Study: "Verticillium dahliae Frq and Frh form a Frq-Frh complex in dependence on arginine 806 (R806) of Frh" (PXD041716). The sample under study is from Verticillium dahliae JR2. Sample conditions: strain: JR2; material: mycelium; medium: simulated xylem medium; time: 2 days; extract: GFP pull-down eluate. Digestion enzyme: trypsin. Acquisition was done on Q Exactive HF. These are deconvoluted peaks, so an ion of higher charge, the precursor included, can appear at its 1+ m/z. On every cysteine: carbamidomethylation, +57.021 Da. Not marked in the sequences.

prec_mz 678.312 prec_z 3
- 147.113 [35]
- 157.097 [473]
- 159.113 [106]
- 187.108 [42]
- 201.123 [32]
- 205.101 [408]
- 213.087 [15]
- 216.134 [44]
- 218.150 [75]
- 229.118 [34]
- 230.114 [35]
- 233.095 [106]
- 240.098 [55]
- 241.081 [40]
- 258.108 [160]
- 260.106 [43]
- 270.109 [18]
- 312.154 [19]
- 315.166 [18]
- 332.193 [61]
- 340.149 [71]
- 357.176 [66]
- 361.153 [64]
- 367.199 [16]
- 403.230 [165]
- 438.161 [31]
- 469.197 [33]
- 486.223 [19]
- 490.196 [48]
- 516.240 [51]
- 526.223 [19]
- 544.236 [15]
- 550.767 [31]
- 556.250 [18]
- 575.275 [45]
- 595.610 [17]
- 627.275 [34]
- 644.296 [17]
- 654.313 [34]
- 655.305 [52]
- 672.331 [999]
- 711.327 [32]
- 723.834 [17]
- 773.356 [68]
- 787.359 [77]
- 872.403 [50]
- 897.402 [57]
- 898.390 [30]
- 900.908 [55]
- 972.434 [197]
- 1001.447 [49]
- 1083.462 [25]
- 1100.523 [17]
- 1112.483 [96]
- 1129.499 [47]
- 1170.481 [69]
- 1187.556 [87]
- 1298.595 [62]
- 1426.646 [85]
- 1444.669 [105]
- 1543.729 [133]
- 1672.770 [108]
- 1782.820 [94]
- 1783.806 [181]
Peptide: TMQEVEQSKGQDPGDANAK
Confidence: 99%
Competing matches: -
Elemental formula: C81H133N25O34S
Bonds covered: 14 of 18
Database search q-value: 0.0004
Neutral mass: 2031.914 Da
Peaks accounted for:
- 147.113 [35] <y1>
- 157.097 [473] <none>
- 159.113 [106] <none>
- 187.108 [42] <none>
- 201.123 [32] <y2-NH3>
- 205.101 [408] <a2>
- 213.087 [15] <internal DP>
- 216.134 [44] <internal SK>
- 218.150 [75] <y2>
- 229.118 [34] <internal EV>
- 230.114 [35] <internal QE-CO>
- 233.095 [106] <b2>
- 240.098 [55] <internal QE-H2O>
- 241.081 [40] <none>
- 258.108 [160] <internal QE>
- 260.106 [43] <internal MQ>
- 270.109 [18] <internal DPG>
- 312.154 [19] <none>
- 315.166 [18] <y3-NH3>
- 332.193 [61] <y3>
- 340.149 [71] <none>
- 357.176 [66] <internal QEV>
- 361.153 [64] <b3>
- 367.199 [16] <none>
- 403.230 [165] <y4>
- 438.161 [31] <none>
- 469.197 [33] <none>
- 486.223 [19] <none>
- 490.196 [48] <b4>
- 516.240 [51] <none>
- 526.223 [19] <internal PGDANA>
- 544.236 [15] <none>
- 550.767 [31] <y11++>
- 556.250 [18] <none>
- 575.275 [45] <y6>
- 595.610 [17] <none>
- 627.275 [34] <none>
- 644.296 [17] <none>
- 654.313 [34] <y7-H2O>
- 655.305 [52] <y7-NH3>
- 672.331 [999] <y7>
- 711.327 [32] <none>
- 723.834 [17] <none>
- 773.356 [68] <none>
- 787.359 [77] <y8>
- 872.403 [50] <none>
- 897.402 [57] <y9-H2O>
- 898.390 [30] <y9-NH3>
- 900.908 [55] <y17++>
- 972.434 [197] <y10>
- 1001.447 [49] <none>
- 1083.462 [25] <none>
- 1100.523 [17] <y11>
- 1112.483 [96] <none>
- 1129.499 [47] <none>
- 1170.481 [69] <none>
- 1187.556 [87] <y12>
- 1298.595 [62] <y13-NH3>
- 1426.646 [85] <y14-H2O>
- 1444.669 [105] <y14>
- 1543.729 [133] <y15>
- 1672.770 [108] <y16>
- 1782.820 [94] <y17-H2O>
- 1783.806 [181] <y17-NH3>